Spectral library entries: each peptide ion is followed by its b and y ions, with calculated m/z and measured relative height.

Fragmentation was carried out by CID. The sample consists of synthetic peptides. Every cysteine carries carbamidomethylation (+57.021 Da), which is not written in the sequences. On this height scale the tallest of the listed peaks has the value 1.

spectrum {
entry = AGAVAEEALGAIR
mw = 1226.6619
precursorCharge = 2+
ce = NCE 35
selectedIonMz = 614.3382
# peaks
    175.119 (0.03) y1
    200.103 (0.06) b3
    288.203 (0.18) y2
    299.171 (0.13) b4
    359.240 (0.24) y3
    365.216 (0.01) y7++
    370.208 (0.12) b5
    416.262 (1.00) y4
    429.738 (0.01) y8++
    465.256 (0.01) y9++
    499.251 (0.12) b6
    514.790 (0.08) y10++
    529.346 (0.34) y5
    550.309 (0.03) y11++
    578.820 (0.01) y12++
    600.383 (0.27) y6
    628.294 (0.09) b7
    699.331 (0.22) b8
    729.425 (0.31) y7
    812.415 (0.64) b9
    858.468 (0.45) y8
    869.436 (0.20) b10
    929.505 (0.62) y9
    940.473 (0.21) b11
    1028.573 (0.04) y10
    1053.557 (0.18) b12
    1099.611 (0.01) y11
    1156.632 (0.01) y12
}

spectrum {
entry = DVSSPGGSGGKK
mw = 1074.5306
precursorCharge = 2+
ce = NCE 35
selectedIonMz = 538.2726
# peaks
    215.103 (0.15) b2
    275.208 (0.03) y2
    302.135 (0.12) b3
    344.193 (0.62) y8++
    387.709 (0.04) y9++
    389.167 (0.14) b4
    389.251 (0.14) y4
    431.225 (0.52) y10++
    476.283 (0.13) y5
    480.759 (0.81) y11++
    486.219 (0.10) b5
    533.304 (0.29) y6
    543.241 (0.04) b6
    590.326 (0.04) y7
    600.262 (0.39) b7
    687.294 (1.00) b8
    687.378 (1.00) y8
    774.410 (0.09) y9
    801.337 (0.03) b10
    861.442 (0.43) y10
    929.432 (0.03) b11
}

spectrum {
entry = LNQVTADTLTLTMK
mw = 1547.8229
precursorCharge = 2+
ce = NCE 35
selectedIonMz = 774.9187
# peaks
    228.134 (0.03) b2
    278.153 (0.03) y2
    356.193 (0.17) b3
    379.201 (0.13) y3
    404.236 (0.01) y7++
    455.261 (0.22) b4
    492.285 (0.08) y4
    497.268 (0.02) y9++
    556.309 (0.06) b5
    593.333 (0.21) y5
    597.326 (0.02) y11++
    627.346 (0.10) b6
    661.355 (0.20) y12++
    706.417 (0.07) y6
    718.377 (0.06) y13++
    742.373 (0.13) b7
    807.464 (0.12) y7
    843.421 (0.03) b8
    922.491 (0.33) y8
    956.505 (0.05) b9
    993.529 (0.34) y9
    1057.552 (0.04) b10
    1094.576 (1.00) y10
    1170.636 (0.04) b11
    1193.645 (0.28) y11
    1271.684 (0.04) b12
    1321.703 (0.08) y12
    1402.725 (0.02) b13
    1435.746 (0.01) y13
}

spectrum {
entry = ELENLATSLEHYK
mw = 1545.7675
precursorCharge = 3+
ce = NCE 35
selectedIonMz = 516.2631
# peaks
    147.113 (0.01) y1
    155.592 (0.01) y2++
    243.134 (0.02) b2
    288.642 (0.01) y4++
    310.176 (0.01) y2
    345.184 (0.01) y5++
    372.177 (0.01) b3
    388.701 (0.06) y6++
    439.224 (0.13) y7++
    447.235 (0.01) y3
    474.743 (0.54) y8++
    486.219 (0.01) b4
    531.285 (0.18) y9++
    576.278 (0.01) y4
    588.306 (1.00) y10++
    599.304 (0.01) b5
    619.307 (0.01) b11++
    652.828 (0.93) y11++
    670.341 (0.01) b6
    689.362 (0.01) y5
    709.370 (0.01) y12++
    771.388 (0.01) b7
    776.394 (0.01) y6
    858.420 (0.01) b8
    877.441 (0.01) y7
    948.479 (0.01) y8
    1061.563 (0.01) y9
    1237.606 (0.01) b11
}

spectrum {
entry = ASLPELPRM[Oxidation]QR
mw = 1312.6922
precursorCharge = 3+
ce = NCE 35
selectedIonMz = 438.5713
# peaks
    159.076 (0.02) b2
    175.119 (0.01) y1
    225.610 (0.01) y3++
    272.160 (0.03) b3
    303.178 (0.01) y2
    303.661 (0.01) y4++
    352.187 (0.01) y5++
    369.213 (0.01) b4
    408.729 (0.02) y6++
    432.751 (0.10) b8++
    473.250 (0.02) y7++
    498.256 (0.01) b5
    506.268 (0.01) b9++
    521.777 (1.00) y8++
    570.298 (0.01) b10++
    578.319 (0.22) y9++
    606.314 (0.01) y4
    611.340 (0.01) b6
    621.835 (0.07) y10++
    708.393 (0.01) b7
    864.494 (0.01) b8
}

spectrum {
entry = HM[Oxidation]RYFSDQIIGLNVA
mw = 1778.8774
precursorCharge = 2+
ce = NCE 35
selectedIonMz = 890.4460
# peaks
    285.102 (0.02) b2
    303.166 (0.01) y3
    416.250 (0.01) y4
    441.203 (0.01) b3
    473.272 (0.02) y5
    477.200 (0.01) b7++
    541.230 (0.02) b8++
    586.356 (0.04) y6
    597.772 (0.04) b9++
    604.266 (0.01) b4
    654.314 (0.06) b10++
    682.824 (0.09) b11++
    699.440 (0.03) y7
    739.366 (0.24) b12++
    748.399 (0.01) y13++
    751.334 (0.08) b5
    796.388 (0.54) b13++
    821.917 (0.04) y14++
    827.499 (0.06) y8
    838.366 (0.03) b6
    845.922 (1.00) b14++
    942.525 (0.04) y9
    953.393 (0.11) b7
    1029.557 (0.21) y10
    1081.452 (0.05) b8
    1176.626 (0.01) y11
    1194.536 (0.09) b9
    1307.620 (0.19) b10
    1339.689 (0.01) y12
    1364.642 (0.02) b11
    1477.726 (0.03) b12
    1495.790 (0.02) y13
    1642.826 (0.01) y14
}

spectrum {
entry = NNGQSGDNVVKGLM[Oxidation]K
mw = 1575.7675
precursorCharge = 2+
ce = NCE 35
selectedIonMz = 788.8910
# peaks
    229.093 (0.02) b2
    286.115 (0.14) b3
    294.148 (0.16) y2
    407.232 (0.16) y3
    414.173 (0.18) b4
    464.254 (0.76) y4
    501.205 (0.16) b5
    510.281 (0.20) y9++
    557.268 (0.14) b11++
    558.227 (0.11) b6
    582.308 (0.19) y11++
    592.349 (0.78) y5
    642.321 (0.71) b13++
    646.337 (0.10) y12++
    673.254 (0.59) b7
    674.848 (0.74) y13++
    691.417 (0.42) y6
    731.870 (0.49) y14++
    886.365 (0.17) b9
    904.528 (1.00) y8
    985.433 (0.19) b10
    1019.555 (0.17) y9
    1076.577 (0.39) y10
    1113.528 (0.32) b11
    1163.609 (0.63) y11
    1170.550 (0.08) b12
    1283.634 (0.29) b13
    1291.667 (0.06) y12
    1348.689 (0.12) y13
    1430.669 (0.14) b14
}

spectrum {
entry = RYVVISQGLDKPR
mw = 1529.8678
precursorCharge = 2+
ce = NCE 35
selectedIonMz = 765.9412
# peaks
    272.172 (0.04) y2
    320.172 (0.01) b2
    343.203 (0.01) y6++
    400.267 (0.49) y3
    407.233 (0.01) y7++
    419.240 (0.01) b3
    452.256 (0.01) b8++
    507.291 (0.01) y9++
    515.294 (0.01) y4
    518.309 (0.02) b4
    556.825 (0.01) y10++
    566.311 (0.01) b10++
    606.359 (0.06) y11++
    628.378 (0.01) y5
    630.359 (0.01) b11++
    631.393 (0.04) b5
    678.885 (0.02) b12++
    685.399 (0.02) y6
    687.891 (0.02) y12++
    718.425 (0.02) b6
    813.458 (0.01) y7
    846.483 (0.02) b7
    900.490 (0.05) y8
    903.505 (0.01) b8
    1013.574 (0.03) y9
    1016.589 (0.03) b9
    1112.642 (0.03) y10
    1131.616 (1.00) b10
    1211.711 (0.02) y11
    1259.711 (0.07) b11
    1356.763 (0.02) b12
    1374.774 (0.07) y12
}

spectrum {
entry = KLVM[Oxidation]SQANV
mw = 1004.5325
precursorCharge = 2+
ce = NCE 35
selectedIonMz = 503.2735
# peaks
    232.129 (0.15) y2
    242.186 (0.02) b2
    303.166 (0.09) y3
    341.255 (0.14) b3
    352.194 (0.01) b6++
    387.713 (0.06) b7++
    431.225 (0.11) y4
    444.734 (1.00) b8++
    488.290 (0.20) b4
    518.257 (0.10) y5
    575.322 (0.06) b5
    665.292 (0.10) y6
    703.381 (0.18) b6
    764.361 (0.03) y7
    774.418 (0.32) b7
    877.445 (0.01) y8
    888.461 (0.15) b8
}

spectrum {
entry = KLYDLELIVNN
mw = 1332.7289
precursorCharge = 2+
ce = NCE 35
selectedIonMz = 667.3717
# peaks
    242.186 (0.01) b2
    247.104 (0.20) y2
    317.184 (0.01) b5++
    346.172 (0.29) y3
    405.250 (0.03) b3
    438.247 (0.01) b7++
    459.256 (0.14) y4
    494.789 (0.06) b8++
    520.277 (0.04) b4
    544.324 (0.11) b9++
    572.340 (0.17) y5
    601.345 (0.15) b10++
    633.361 (0.16) b5
    701.383 (0.10) y6
    762.403 (0.23) b6
    814.467 (0.03) y7
    875.487 (0.31) b7
    929.494 (0.02) y8
    988.571 (1.00) b8
    1087.640 (0.67) b9
    1092.557 (0.02) y9
    1201.683 (0.14) b10
    1205.641 (0.01) y10
}

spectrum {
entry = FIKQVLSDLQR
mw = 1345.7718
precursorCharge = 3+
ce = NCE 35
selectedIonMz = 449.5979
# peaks
    175.119 (0.03) y1
    208.634 (0.01) y3++
    259.160 (0.01) b4++
    261.160 (0.09) b2
    266.148 (0.02) y4++
    303.178 (0.11) y2
    308.694 (0.06) b5++
    309.664 (0.22) y5++
    365.237 (0.68) b6++
    366.206 (0.12) y6++
    389.255 (0.01) b3
    408.753 (0.19) b7++
    415.740 (0.01) y7++
    416.262 (0.12) y3
    466.266 (0.09) b8++
    517.313 (0.04) b4
    522.808 (0.05) b9++
    531.289 (0.20) y4
    543.817 (0.49) y9++
    586.837 (0.02) b10++
    600.359 (0.10) y10++
    616.382 (0.32) b5
    618.321 (1.00) y5
    729.466 (0.14) b6
    731.405 (0.05) y6
    816.498 (0.02) b7
    830.473 (0.01) y7
    931.525 (0.02) b8
    958.532 (0.01) y8
    1044.609 (0.01) b9
}

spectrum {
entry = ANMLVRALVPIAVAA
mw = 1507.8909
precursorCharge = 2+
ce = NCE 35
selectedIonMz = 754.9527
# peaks
    260.160 (0.01) y3
    317.128 (0.01) b3
    331.198 (0.01) y4
    430.212 (0.01) b4
    435.255 (0.01) b8++
    444.282 (0.01) y5
    529.280 (0.01) b5
    533.315 (0.02) b10++
    540.350 (0.01) y11++
    541.334 (0.64) y6
    589.858 (0.02) b11++
    596.892 (0.02) y12++
    625.376 (0.25) b12++
    640.403 (0.21) y7
    662.413 (0.04) y13++
    674.910 (0.51) b13++
    685.381 (0.03) b6
    710.429 (0.34) b14++
    719.434 (0.09) y14++
    824.524 (0.01) y9
    869.503 (0.20) b8
    968.571 (1.00) b9
    980.625 (0.02) y10
    1065.624 (0.01) b10
    1079.693 (0.01) y11
    1178.708 (0.04) b11
    1192.778 (0.01) y12
    1249.745 (0.04) b12
    1323.818 (0.01) y13
    1348.813 (0.01) b13
    1419.850 (0.01) b14
    1437.861 (0.01) y14
}